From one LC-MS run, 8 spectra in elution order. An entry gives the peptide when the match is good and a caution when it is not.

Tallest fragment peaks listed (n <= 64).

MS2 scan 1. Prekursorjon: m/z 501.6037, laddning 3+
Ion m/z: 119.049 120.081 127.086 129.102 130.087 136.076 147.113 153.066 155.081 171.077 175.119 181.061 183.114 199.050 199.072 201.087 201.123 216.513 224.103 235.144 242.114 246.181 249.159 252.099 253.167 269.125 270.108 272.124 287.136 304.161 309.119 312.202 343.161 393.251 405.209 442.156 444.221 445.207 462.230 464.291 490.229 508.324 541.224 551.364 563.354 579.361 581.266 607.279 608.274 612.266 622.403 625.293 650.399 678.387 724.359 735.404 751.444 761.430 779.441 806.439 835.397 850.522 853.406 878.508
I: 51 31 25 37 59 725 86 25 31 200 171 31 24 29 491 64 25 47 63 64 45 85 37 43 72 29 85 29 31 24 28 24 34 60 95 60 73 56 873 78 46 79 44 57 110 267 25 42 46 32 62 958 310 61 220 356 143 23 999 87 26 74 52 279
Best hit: [Acetyl]-LRPVAAEVYGTER (prob. 65%) / none of these (prob. 35%)
Peak annotations: b7 at 779.441, y5 at 625.293, y4 at 462.230, immonium Y at 136.076, b6 at 650.399, b8 at 878.508, b5 at 579.361, y6 at 724.359, y1 at 175.119, a7 at 751.444, y3 at 405.209, b4 at 508.324, y4-H2O at 444.221, internal AE at 201.087, a6 at 622.403, a5 at 551.364, y4-NH3 at 445.207, y7 at 853.406, y5-H2O at 607.279, y2-NH3 at 287.136, internal AAE at 272.124, y7-H2O at 835.397, b2 at 312.202, y2 at 304.161, b7-H2O at 761.430

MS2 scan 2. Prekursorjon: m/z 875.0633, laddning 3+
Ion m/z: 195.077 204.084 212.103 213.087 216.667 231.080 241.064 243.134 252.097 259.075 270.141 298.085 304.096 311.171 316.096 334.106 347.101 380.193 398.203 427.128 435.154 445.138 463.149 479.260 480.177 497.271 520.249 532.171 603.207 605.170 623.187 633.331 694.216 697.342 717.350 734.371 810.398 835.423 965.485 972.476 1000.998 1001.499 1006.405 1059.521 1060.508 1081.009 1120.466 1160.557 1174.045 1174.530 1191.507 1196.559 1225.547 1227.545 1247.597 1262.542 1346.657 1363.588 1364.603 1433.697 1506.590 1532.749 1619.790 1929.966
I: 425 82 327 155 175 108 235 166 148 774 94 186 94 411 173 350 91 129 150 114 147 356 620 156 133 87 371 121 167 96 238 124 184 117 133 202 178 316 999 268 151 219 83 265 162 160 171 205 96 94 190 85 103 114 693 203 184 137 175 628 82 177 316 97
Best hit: [Acetyl]-M[Oxidation]SGEC[Carbamidomethyl]APNVSVSVSTSHTTISGGGSR (prob. 90%)
Peak annotations: y20++ at 965.485, b2-H2O at 259.075, y13 at 1247.597, y15 at 1433.697, b4 at 463.149, internal PNV at 311.171, y6 at 520.249, b4-H2O at 445.138, b3 at 334.106, internal PN at 212.103, y9 at 835.423, y17 at 1619.790, y10 at 972.476, y11 at 1059.521, b5 at 623.187, y21++ M+1 at 1001.499, y12 at 1160.557, y8 at 734.371, b6 at 694.216, y14 at 1346.657, y17++ at 810.398, y16 at 1532.749, b3-H2O at 316.096, y22++ at 1081.009, b2-CH4SO at 213.087, y21++ at 1000.998, internal PNVS at 398.203, a4 at 435.154, y15++ at 717.350, y7 at 633.331, y20 at 1929.966, y24++ at 1174.045, b5-H2O at 605.170, internal GEC[Carbamidomethyl] at 347.101, internal PNVSV at 497.271

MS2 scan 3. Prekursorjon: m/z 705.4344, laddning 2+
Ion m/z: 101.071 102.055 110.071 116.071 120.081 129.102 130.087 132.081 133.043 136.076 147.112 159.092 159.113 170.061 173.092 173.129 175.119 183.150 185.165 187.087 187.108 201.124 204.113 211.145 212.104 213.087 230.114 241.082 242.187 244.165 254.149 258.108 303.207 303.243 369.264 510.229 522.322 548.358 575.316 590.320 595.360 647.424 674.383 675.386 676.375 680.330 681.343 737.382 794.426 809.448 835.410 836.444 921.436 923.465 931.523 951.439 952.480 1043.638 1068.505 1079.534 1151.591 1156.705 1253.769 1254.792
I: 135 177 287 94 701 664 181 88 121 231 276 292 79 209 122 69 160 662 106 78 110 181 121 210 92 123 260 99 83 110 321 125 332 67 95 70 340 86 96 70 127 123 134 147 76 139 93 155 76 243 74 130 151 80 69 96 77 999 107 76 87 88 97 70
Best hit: GVPIPNK[Carbamidomethyl]VIFIR (prob. 70%) / none of these (prob. 30%)
Peak annotations: y8 at 1043.638, immonium F at 120.081, a2 at 129.102, y8++ at 522.322, b3 at 254.149, y1 at 175.119, y5 at 647.424, y10 at 1253.769, y9 at 1156.705, y4 at 548.358

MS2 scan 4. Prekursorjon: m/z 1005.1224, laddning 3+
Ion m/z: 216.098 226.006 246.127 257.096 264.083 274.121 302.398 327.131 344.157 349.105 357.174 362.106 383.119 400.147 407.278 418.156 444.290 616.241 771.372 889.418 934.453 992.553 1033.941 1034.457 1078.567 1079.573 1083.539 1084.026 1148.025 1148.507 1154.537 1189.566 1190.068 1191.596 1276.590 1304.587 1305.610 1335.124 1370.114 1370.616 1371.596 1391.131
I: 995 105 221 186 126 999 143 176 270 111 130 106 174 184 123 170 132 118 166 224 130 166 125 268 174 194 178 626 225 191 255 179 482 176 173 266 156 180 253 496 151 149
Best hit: LC[Carbamidomethyl]MGSGLNLC[Carbamidomethyl]EPNNK[Trimethyl]EGYYGYTGAFR (prob. 35%) / none of these (prob. 65%)
Peak annotations: b2 at 274.121, y24++ at 1370.616, y17++ at 1034.457, y10 at 1154.537, y19++ at 1148.025, a2 at 246.127, y22++ at 1276.590, y7 at 771.372, y8 at 934.453

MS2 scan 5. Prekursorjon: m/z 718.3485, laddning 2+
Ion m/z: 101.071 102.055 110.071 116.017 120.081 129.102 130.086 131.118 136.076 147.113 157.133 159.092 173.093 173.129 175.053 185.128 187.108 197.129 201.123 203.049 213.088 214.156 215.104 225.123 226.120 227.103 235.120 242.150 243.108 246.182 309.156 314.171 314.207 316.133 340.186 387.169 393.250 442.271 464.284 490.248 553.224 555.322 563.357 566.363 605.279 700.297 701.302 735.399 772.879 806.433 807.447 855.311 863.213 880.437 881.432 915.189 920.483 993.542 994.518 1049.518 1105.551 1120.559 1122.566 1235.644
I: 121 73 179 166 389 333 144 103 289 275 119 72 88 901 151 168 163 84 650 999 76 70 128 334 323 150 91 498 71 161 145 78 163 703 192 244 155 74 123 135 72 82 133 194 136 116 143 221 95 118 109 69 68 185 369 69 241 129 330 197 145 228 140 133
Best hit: [Acetyl]-C[Carbamidomethyl]LAENAGDVAFVK (prob. 90%)
Peak annotations: b1 at 203.049, b2 at 316.133, immonium F at 120.081, y1-H2O at 129.102, y1 at 147.113, b3 at 387.169, y9 at 920.483, y11 at 1120.559, y7 at 735.399, y10 at 1049.518, y2 at 246.182, y3 at 393.250, a1 at 175.053, y1-NH3 at 130.086, b6 at 701.302, y5 at 563.357, y4 at 464.284, y8 at 806.433, internal LAE at 314.171, immonium E at 102.055, internal NAG at 243.108

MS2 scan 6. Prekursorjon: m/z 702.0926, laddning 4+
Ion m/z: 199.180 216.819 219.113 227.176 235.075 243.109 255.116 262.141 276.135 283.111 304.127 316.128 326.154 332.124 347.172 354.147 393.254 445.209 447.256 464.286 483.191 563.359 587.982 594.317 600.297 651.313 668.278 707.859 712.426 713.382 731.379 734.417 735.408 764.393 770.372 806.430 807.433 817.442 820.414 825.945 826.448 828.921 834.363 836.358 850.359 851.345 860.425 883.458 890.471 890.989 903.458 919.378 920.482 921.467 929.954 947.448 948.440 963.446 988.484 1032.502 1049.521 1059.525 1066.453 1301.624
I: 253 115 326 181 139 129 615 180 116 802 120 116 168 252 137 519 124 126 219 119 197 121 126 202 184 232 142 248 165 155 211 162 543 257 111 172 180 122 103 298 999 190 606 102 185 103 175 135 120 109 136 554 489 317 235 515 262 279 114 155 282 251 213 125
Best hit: SM[Dioxidation]GGKEDLIWELLNQAQEHFGKDK (prob. 70%) / none of these (prob. 30%)
Peak annotations: b9 at 963.446, y13++ at 764.393, y9 at 1059.525, y12++ at 707.859, y11++ at 651.313, y4 at 447.256, y6 at 731.379, y5 at 594.317, y14++ at 828.921, b8 at 850.359, y2 at 262.141, y7 at 860.425, y6-H2O at 713.382, y11 at 1301.624, y8 at 988.484, y14-NH3++ at 820.414

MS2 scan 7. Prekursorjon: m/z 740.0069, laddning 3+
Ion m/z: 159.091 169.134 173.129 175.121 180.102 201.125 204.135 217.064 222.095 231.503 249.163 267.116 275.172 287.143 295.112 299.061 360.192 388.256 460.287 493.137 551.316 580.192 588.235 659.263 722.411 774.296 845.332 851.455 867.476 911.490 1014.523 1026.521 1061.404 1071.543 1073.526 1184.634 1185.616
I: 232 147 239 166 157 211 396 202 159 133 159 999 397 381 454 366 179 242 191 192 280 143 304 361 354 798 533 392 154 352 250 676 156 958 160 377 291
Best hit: [Carbamyl]-IMNGEADAM[Oxidation]SLDGGFVYIAGK (prob. 35%) / none of these (prob. 65%)
Peak annotations: b7 at 774.296, y10 at 1026.521, b8 at 845.332, y3 at 275.172, y2 at 204.135, y9 at 911.490, b5 at 588.235, y5 at 551.316, y4 at 388.256, b10-H2O at 1061.404

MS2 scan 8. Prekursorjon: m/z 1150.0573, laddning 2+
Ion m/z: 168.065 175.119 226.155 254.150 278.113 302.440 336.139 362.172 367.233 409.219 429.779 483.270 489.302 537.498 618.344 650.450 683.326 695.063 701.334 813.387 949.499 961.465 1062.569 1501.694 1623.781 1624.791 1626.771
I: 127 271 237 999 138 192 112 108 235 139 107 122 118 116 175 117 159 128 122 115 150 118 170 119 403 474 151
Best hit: [Delta:H(2)C(2)]-VQLSNDFDEYIM[Oxidation]AIEQTIK (prob. 40%) / none of these (prob. 60%)
Peak annotations: b2 at 254.150, a2 at 226.155, b3 at 367.233, y5 at 618.344, y8 at 949.499, y4 at 489.302

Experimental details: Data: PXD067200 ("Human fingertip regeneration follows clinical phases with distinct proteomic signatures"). Sampled organism(s): Homo sapiens. Wound fluid proteins separated by gel; gel regions excised, reduced, alkylated, in-gel trypsin digested; retention time peptide standards spiked; nano-LC with trap column, 90 min gradient; Q Exactive HF data-dependent acquisition, label-free. Digestion protease: trypsin. Measurements were performed with Q Exactive HF as the instrument.